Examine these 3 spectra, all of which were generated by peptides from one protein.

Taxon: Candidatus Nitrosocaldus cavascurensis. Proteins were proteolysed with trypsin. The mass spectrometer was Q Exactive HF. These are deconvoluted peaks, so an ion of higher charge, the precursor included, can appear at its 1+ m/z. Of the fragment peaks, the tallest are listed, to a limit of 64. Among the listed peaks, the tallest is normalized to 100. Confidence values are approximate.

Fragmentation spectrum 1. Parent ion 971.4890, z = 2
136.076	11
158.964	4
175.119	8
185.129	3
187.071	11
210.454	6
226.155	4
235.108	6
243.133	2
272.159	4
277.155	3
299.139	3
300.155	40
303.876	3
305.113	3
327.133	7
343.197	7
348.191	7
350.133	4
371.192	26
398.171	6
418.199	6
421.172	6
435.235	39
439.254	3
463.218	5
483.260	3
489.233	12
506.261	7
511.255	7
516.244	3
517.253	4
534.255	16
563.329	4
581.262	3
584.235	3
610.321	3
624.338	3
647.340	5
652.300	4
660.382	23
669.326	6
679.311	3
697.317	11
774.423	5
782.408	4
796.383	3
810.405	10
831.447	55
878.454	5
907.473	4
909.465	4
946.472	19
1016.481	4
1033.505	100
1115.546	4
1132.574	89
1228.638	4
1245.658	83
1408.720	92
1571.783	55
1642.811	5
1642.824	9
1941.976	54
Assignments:
| m/z | ion |
|---|---|
| 136.076 | imm(Y) |
| 175.119 | y1 |
| 185.129 | internal LA |
| 187.071 | b2 |
| 226.155 | internal PK |
| 235.108 | internal AY |
| 243.133 | internal EL |
| 272.159 | a3 |
| 277.155 | internal YL |
| 299.139 | internal YY-CO |
| 300.155 | b3 |
| 327.133 | internal YY |
| 343.197 | a4 |
| 348.191 | internal LAY |
| 371.192 | b4 |
| 398.171 | internal AYY |
| 435.235 | y3 |
| 506.261 | a5 |
| 511.255 | internal LAYY |
| 516.244 | b5-H2O |
| 517.253 | y9²⁺ |
| 534.255 | b5 |
| 563.329 | y4 |
| 660.382 | y5 |
| 669.326 | a6 |
| 679.311 | b6-H2O |
| 697.317 | b6 |
| 774.423 | y6 |
| 782.408 | a7 |
| 810.405 | b7 |
| 831.447 | y7 |
| 878.454 | y15²⁺ |
| 909.465 | b8 |
| 946.472 | y8 |
| 1016.481 | y9-NH3 |
| 1033.505 | y9 |
| 1115.546 | y10-NH3 |
| 1132.574 | y10 |
| 1228.638 | y11-NH3 |
| 1245.658 | y11 |
| 1408.720 | y12 |
| 1571.783 | y13 |
| 1642.824 | y14 |
| 1941.976 | prec |
Proposed sequence: GELAYYLVSDGNPKPYR [0.99]

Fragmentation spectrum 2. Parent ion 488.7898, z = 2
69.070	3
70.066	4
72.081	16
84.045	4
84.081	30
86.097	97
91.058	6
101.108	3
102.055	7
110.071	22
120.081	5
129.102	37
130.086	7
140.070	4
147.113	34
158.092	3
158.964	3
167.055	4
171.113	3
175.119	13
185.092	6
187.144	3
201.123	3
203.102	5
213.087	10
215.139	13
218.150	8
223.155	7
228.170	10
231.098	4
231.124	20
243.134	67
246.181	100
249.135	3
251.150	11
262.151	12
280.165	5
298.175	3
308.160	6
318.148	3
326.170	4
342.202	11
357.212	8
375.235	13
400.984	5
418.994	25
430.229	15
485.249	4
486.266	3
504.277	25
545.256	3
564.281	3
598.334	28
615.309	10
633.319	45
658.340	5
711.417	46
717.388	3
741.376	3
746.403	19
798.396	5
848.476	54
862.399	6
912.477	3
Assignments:
| m/z | ion |
|---|---|
| 84.081 | imm(K-NH3) |
| 86.097 | imm(L/I) |
| 101.108 | a1 |
| 110.071 | imm(H) |
| 120.081 | imm(F) |
| 158.092 | y1-NH3 |
| 175.119 | y1 |
| 249.135 | b2-NH3 |
| 485.249 | y3 |
| 598.334 | y4 |
| 711.417 | y5 |
| 848.476 | y6 |
Proposed sequence: KHLLYFR [0.99]

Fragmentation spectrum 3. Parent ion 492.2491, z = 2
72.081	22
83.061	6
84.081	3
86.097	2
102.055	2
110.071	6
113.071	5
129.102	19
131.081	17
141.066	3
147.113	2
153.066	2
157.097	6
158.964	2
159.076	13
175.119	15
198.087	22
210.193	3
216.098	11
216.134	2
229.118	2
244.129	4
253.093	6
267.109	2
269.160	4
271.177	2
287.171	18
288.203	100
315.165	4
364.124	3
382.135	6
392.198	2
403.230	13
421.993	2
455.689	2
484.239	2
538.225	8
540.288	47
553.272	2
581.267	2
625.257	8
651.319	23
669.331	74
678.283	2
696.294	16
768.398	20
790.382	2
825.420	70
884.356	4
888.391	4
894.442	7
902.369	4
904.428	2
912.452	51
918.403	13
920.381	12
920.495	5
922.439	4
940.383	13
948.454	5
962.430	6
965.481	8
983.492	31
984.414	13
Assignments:
| m/z | ion |
|---|---|
| 72.081 | imm(V) |
| 86.097 | imm(L/I) |
| 102.055 | imm(E) |
| 110.071 | imm(H) |
| 129.102 | internal GV-CO |
| 131.081 | a2 |
| 141.066 | b2-H2O |
| 157.097 | internal GV |
| 159.076 | b2 |
| 175.119 | y1 |
| 198.087 | b3-H2O |
| 216.098 | b3 |
| 229.118 | internal VE |
| 244.129 | internal SGV |
| 253.093 | internal HD |
| 267.109 | internal EH |
| 271.177 | y2-NH3 |
| 287.171 | a4 |
| 288.203 | y2 |
| 315.165 | b4 |
| 364.124 | internal EHD-H2O |
| 382.135 | internal EHD |
| 403.230 | y3 |
| 540.288 | y4 |
| 553.272 | a6 |
| 581.267 | b6 |
| 651.319 | y5-H2O |
| 669.331 | y5 |
| 678.283 | b7-H2O |
| 696.294 | b7 |
| 768.398 | y6 |
| 825.420 | y7 |
| 894.442 | y8-H2O |
| 912.452 | y8 |
| 983.492 | prec |
Proposed sequence: ASGVEHDIR [0.99]

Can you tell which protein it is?
NADH-quinone oxidoreductase subunit D (nuoD, A0A2K5AP99).

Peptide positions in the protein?
KHLLYFR (200-206), ASGVEHDIR (249-257), GELAYYLVSDGNPKPYR (334-350).

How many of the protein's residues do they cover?
A total of 33 of 392 residues (8%).